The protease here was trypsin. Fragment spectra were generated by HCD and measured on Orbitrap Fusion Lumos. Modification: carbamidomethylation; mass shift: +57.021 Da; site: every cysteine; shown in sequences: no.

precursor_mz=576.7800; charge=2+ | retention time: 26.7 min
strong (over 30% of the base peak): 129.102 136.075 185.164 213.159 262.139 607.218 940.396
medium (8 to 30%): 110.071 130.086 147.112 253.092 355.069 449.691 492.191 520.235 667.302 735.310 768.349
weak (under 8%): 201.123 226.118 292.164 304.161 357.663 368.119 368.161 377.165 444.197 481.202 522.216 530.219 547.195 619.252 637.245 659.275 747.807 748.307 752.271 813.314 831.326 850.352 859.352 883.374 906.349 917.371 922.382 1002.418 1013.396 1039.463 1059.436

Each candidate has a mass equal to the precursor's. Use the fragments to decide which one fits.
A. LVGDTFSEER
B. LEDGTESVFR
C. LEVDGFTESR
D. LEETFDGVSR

Answer: A

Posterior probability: 0.99
Interpreted peaks:
- 185.16: a(2)
- 213.16: b(2)
- 304.16: y(2)
- 520.24: y(4)
- 667.30: y(5)
- 768.35: y(6)
- 883.37: y(7)
- 922.38: y(8)-H2O
- 940.40: y(8)
- 1039.46: y(9)